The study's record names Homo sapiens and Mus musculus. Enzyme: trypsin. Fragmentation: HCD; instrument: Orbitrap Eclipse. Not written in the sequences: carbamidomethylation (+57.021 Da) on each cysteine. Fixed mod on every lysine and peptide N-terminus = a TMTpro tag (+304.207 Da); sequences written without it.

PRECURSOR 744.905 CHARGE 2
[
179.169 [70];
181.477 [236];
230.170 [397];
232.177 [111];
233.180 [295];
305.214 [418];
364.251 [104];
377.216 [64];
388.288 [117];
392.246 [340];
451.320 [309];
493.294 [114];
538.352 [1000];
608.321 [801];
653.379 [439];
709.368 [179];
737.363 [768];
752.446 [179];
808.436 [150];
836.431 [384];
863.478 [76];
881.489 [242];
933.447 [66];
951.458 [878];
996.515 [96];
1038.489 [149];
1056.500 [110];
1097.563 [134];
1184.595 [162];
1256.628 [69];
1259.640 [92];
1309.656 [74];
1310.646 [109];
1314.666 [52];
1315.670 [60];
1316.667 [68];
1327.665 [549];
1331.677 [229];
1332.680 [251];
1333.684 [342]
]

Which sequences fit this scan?
STDEVDSK (high, 99%)

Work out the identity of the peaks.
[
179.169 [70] none;
181.477 [236] none;
230.170 [397] none;
232.177 [111] none;
233.180 [295] none;
305.214 [418] whole tag;
364.251 [104] a1;
377.216 [64] none;
388.288 [117] none;
392.246 [340] b1;
451.320 [309] y1;
493.294 [114] b2;
538.352 [1000] y2;
608.321 [801] b3;
653.379 [439] y3;
709.368 [179] a4;
737.363 [768] b4;
752.446 [179] y4;
808.436 [150] a5;
836.431 [384] b5;
863.478 [76] y5-H2O;
881.489 [242] y5;
933.447 [66] b6-H2O;
951.458 [878] b6;
996.515 [96] y6;
1038.489 [149] b7;
1056.500 [110] none;
1097.563 [134] y7;
1184.595 [162] none;
1256.628 [69] none;
1259.640 [92] none;
1309.656 [74] none;
1310.646 [109] none;
1314.666 [52] none;
1315.670 [60] none;
1316.667 [68] none;
1327.665 [549] none;
1331.677 [229] none;
1332.680 [251] none;
1333.684 [342] none
]